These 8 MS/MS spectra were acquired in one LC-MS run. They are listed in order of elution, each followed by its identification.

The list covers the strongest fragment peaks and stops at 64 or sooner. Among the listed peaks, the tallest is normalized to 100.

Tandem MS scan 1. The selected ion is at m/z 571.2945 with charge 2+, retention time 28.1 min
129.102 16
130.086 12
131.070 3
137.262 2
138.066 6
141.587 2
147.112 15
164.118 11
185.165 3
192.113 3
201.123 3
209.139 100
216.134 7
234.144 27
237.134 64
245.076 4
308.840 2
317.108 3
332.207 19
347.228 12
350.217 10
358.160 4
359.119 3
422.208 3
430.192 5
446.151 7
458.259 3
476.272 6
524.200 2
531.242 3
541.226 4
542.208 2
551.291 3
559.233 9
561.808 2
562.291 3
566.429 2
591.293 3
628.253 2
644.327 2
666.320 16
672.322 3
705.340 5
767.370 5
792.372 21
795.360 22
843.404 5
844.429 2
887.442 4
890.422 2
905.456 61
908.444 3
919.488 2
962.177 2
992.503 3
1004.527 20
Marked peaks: {"y(1)+": 147.112, "y(2)+": 234.144, "y(3)+": 347.228, "y(4)+": 476.272, "y(5)+": 591.293, "y(6)+": 705.340, "y(7)+": 792.372, "y(8)+": 905.456, "y(9)+": 1004.527, "b(2)+": 237.134, "b(3)+": 350.217, "b(5)+": 551.291, "b(6)+": 666.320, "b(7)+": 795.360, "b(8)+": 908.444, "y(1)-H2O+": 129.102, "y(1)-NH3+": 130.086, "y(2)-H2O+": 216.134, "y(4)-H2O+": 458.259, "y(8)-H2O+": 887.442, "b(3)-H2O+": 332.207, "a(2)+": 209.139, "a(7)+": 767.370, "prec-H2O++": 562.291, "internal-IS": 201.123, "internal-DE": 245.076, "internal-SND": 317.108, "internal-DEL": 358.160, "internal-NDE": 359.119, "internal-ISND": 430.192, "internal-SNDE": 446.151}
Sequences that fit:
* HVISNDELSK: 99%

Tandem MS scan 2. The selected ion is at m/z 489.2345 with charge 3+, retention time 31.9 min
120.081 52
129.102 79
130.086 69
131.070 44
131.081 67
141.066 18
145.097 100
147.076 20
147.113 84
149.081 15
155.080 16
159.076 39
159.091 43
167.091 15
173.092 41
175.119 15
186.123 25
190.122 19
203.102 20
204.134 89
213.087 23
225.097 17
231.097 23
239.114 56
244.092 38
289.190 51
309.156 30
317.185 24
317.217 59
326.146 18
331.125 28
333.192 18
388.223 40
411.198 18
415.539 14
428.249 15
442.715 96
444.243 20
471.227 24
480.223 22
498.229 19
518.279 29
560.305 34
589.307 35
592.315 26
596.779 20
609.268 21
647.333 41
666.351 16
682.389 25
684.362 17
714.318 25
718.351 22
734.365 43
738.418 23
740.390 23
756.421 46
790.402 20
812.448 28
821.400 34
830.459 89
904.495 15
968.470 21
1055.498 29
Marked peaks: {"y(1)+": 147.113, "y(2)+": 204.134, "y(3)+": 317.217, "y(5)+": 560.305, "y(6)+": 647.333, "y(7)+": 734.365, "y(8)+": 821.400, "y(9)+": 968.470, "y(10)+": 1055.498, "y(11)++": 596.779, "b(2)+": 173.092, "b(4)+": 411.198, "b(5)+": 498.229, "y(1)-H2O+": 129.102, "y(1)-NH3+": 130.086, "y(2)-H2O+": 186.123, "y(4)-H2O+": 428.249, "b(2)-H2O+": 155.080, "b(5)-H2O+": 480.223, "b(7)-H2O+": 714.318, "a(2)+": 145.097, "internal-THS": 326.146, "internal-SNE": 331.125, "Imm-F": 120.081}
Sequences that fit:
* TATHSFSSSNELGK: 99%

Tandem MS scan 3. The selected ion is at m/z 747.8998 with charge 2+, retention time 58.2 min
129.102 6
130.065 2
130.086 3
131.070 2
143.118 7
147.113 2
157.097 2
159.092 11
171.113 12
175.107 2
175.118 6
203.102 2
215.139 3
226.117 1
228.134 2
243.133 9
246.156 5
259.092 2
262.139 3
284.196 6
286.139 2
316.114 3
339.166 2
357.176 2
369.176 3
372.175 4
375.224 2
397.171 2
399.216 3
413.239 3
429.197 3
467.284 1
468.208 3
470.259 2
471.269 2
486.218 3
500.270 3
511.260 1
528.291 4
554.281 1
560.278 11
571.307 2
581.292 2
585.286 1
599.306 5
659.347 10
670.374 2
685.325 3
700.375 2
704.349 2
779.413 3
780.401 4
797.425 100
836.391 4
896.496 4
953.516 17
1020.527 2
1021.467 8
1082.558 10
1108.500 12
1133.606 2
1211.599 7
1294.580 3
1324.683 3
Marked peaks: {"y(1)+": 175.118, "y(2)+": 246.156, "y(4)+": 471.269, "y(5)+": 528.291, "y(7)+": 700.375, "y(8)+": 797.425, "y(8)++": 399.216, "y(9)+": 896.496, "y(10)+": 953.516, "y(11)+": 1082.558, "y(12)+": 1211.599, "y(13)+": 1324.683, "b(2)+": 171.113, "b(3)+": 284.196, "b(4)+": 413.239, "b(6)+": 599.306, "y(5)-NH3+": 511.260, "y(8)-H2O+": 779.413, "y(8)-NH3+": 780.401, "b(6)-H2O+": 581.292, "a(2)+": 143.118, "a(6)+": 571.307, "internal-GV-CO": 129.102, "internal-GV": 157.097, "internal-LE-CO": 215.139, "internal-PQ": 226.117, "internal-LE": 243.133, "internal-EE": 259.092, "internal-EGV": 286.139, "internal-EEG": 316.114, "internal-LEE": 372.175, "internal-LEEG": 429.197}
Sequences that fit:
* AVLEEGVPTAGPQAR: 99%

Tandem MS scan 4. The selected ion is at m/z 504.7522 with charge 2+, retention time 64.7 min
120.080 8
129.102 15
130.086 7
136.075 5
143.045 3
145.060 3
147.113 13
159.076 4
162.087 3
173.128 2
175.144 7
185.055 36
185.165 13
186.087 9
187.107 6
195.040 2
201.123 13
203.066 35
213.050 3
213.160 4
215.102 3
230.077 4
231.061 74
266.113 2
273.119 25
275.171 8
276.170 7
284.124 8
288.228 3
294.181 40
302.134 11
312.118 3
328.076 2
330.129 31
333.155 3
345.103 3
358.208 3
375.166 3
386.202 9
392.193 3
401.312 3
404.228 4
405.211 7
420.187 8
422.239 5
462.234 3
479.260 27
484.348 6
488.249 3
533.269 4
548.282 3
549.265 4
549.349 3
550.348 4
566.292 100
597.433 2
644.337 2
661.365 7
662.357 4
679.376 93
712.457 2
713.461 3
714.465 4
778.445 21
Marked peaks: {"y(1)+": 147.113, "y(2)+": 294.181, "y(3)+": 422.239, "y(4)+": 479.260, "y(5)+": 566.292, "y(6)+": 679.376, "y(7)+": 778.445, "b(2)+": 231.061, "b(3)+": 330.129, "y(1)-H2O+": 129.102, "y(1)-NH3+": 130.086, "y(2)-H2O+": 276.170, "y(3)-H2O+": 404.228, "y(3)-NH3+": 405.211, "y(4)-NH3+": 462.234, "y(5)-H2O+": 548.282, "y(5)-NH3+": 549.265, "y(6)-H2O+": 661.365, "b(2)-H2O+": 213.050, "b(3)-H2O+": 312.118, "a(2)+": 203.066, "a(3)+": 302.134, "internal-SG": 145.060, "internal-LS-CO": 173.128, "internal-VL-CO": 185.165, "internal-GQ": 186.087, "internal-DV-CO": 187.107, "internal-LS": 201.123, "internal-VL": 213.160, "internal-DV": 215.102, "internal-SGQ": 273.119, "internal-GQF": 333.155, "internal-LSGQ": 386.202, "internal-SGQF": 420.187, "Imm-F": 120.080}
Sequences that fit:
* DDVLSGQFK: 99%

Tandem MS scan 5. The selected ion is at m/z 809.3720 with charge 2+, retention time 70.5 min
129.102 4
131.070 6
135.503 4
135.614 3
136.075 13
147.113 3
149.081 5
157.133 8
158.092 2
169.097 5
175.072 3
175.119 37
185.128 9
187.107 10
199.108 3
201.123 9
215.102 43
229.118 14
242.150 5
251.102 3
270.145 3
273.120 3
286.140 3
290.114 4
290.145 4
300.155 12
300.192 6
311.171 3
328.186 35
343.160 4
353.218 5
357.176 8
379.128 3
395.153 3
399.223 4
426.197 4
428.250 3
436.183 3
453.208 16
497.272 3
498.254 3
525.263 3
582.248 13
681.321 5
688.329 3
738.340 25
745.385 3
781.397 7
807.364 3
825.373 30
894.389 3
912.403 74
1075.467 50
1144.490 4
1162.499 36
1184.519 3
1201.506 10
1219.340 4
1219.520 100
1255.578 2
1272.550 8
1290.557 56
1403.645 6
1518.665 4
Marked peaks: {"y(1)+": 175.119, "y(2)+": 290.145, "y(3)+": 453.208, "y(4)+": 582.248, "y(5)+": 681.321, "y(6)+": 738.340, "y(7)+": 825.373, "y(8)+": 912.403, "y(9)+": 1075.467, "y(10)+": 1162.499, "y(11)+": 1219.520, "y(12)+": 1290.557, "y(13)+": 1403.645, "y(14)+": 1518.665, "b(2)+": 215.102, "b(3)+": 328.186, "b(4)+": 399.223, "y(1)-NH3+": 158.092, "y(2)-NH3+": 273.120, "y(3)-NH3+": 436.183, "y(7)-H2O+": 807.364, "y(8)-H2O+": 894.389, "y(10)-H2O+": 1144.490, "y(11)-H2O+": 1201.506, "y(12)-H2O+": 1272.550, "b(6)-H2O+": 525.263, "b(7)-H2O+": 688.329, "a(2)+": 187.107, "a(3)+": 300.192, "internal-LA-CO": 157.133, "internal-SS": 175.072, "internal-LA": 185.128, "internal-DL-CO": 201.123, "internal-DL": 229.118, "internal-LAG": 242.150, "internal-SY": 251.102, "internal-GVE": 286.140, "internal-DLA": 300.155, "internal-DLAG": 357.176, "internal-GSYS": 395.153, "Imm-Y": 136.075}
Sequences that fit:
* VDLAGSYSSGVEYDR: 99%

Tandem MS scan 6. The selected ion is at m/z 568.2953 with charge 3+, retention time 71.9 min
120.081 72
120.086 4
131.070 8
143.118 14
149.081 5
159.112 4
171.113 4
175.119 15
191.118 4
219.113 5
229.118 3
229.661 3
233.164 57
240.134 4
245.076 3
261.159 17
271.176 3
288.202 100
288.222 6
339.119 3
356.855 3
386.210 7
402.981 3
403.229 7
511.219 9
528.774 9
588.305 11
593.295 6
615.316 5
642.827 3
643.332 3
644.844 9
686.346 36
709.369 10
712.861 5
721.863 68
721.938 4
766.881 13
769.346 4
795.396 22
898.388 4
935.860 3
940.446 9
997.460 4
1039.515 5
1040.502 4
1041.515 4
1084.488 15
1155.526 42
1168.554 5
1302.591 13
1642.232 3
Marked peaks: {"y(1)+": 175.119, "y(2)+": 288.202, "y(3)+": 403.229, "y(6)++": 386.210, "y(9)++": 528.774, "y(10)++": 593.295, "y(11)++": 642.827, "y(12)++": 686.346, "y(13)++": 721.863, "y(14)++": 795.396, "b(2)+": 261.159, "y(2)-NH3+": 271.176, "y(8)-NH3+": 940.446, "y(9)-NH3+": 1039.515, "y(10)-NH3+": 1168.554, "y(13)-H2O++": 712.861, "a(2)+": 233.164, "internal-FA-CO": 191.118, "internal-FA": 219.113, "internal-VE": 229.118, "Imm-F": 120.081, "y(11)++ iso1": 643.332}
Sequences that fit:
* LFASVEVGERPDDLR: 99%

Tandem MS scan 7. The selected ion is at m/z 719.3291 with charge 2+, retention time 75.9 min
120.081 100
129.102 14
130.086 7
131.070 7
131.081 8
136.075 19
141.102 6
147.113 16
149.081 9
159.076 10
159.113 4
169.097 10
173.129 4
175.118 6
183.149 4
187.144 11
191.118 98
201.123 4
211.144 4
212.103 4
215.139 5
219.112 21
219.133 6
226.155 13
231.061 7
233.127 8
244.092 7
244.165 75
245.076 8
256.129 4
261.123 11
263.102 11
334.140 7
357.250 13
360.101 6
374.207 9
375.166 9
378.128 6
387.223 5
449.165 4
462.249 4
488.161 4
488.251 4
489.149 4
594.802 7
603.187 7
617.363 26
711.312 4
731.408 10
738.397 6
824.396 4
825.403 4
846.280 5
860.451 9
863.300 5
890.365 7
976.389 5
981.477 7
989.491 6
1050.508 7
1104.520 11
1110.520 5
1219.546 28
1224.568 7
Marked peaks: {"y(1)+": 147.113, "y(2)+": 244.165, "y(3)+": 357.250, "y(5)+": 617.363, "y(6)+": 731.408, "y(7)+": 860.451, "y(8)+": 989.491, "y(9)+": 1104.520, "y(10)+": 1219.546, "b(2)+": 219.112, "b(3)+": 334.140, "b(4)+": 449.165, "y(1)-H2O+": 129.102, "y(1)-NH3+": 130.086, "y(2)-H2O+": 226.155, "a(2)+": 191.118, "internal-LP-CO": 183.149, "internal-LP": 211.144, "internal-NP": 212.103, "internal-DD": 231.061, "internal-PY-CO": 233.127, "internal-EN": 244.092, "internal-DE": 245.076, "internal-PY": 261.123, "internal-FD": 263.102, "internal-DDE": 360.101, "internal-PYL": 374.207, "internal-NPY": 375.166, "internal-FDD": 378.128, "internal-DEEN": 488.161, "internal-NPYL": 488.251, "internal-DDEE": 489.149, "Imm-F": 120.081, "Imm-Y": 136.075}
Sequences that fit:
* AFDDEENPYLPK: 99%

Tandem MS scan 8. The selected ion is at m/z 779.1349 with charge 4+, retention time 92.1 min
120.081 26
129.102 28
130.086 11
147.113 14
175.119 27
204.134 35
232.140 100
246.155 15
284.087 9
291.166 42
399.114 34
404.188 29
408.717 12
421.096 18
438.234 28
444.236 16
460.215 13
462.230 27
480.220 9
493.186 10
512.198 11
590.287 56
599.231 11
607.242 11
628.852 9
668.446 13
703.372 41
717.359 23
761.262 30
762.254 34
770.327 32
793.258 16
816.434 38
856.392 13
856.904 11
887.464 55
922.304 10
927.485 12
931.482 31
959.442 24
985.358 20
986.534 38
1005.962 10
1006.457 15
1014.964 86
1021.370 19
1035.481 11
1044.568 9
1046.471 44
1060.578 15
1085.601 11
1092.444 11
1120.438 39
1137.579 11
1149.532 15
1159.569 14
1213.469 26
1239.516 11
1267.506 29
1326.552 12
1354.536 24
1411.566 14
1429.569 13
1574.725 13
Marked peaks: {"y(1)+": 175.119, "y(2)+": 246.155, "y(4)+": 462.230, "y(5)+": 590.287, "y(6)+": 703.372, "y(8)+": 931.482, "y(9)+": 1044.568, "y(14)+": 1574.725, "y(15)++": 856.392, "y(18)++": 1014.964, "b(7)+": 717.359, "b(8)+": 816.434, "b(8)++": 408.717, "b(9)+": 887.464, "b(9)++": 444.236, "b(10)+": 986.534, "b(11)+": 1085.601, "b(20)++": 1035.481, "b(22)++": 1149.532, "y(18)-H2O++": 1005.962, "y(18)-NH3++": 1006.457}
Sequences that fit:
* KLM(+15.99)EAAGVAVVPGYHGDDQDIDLLQSEAR: 99%

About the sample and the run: Material from Marchantia polymorpha was analysed. Digestion enzyme: trypsin. How were the spectra acquired? On Orbitrap Exploris 480, using HCD.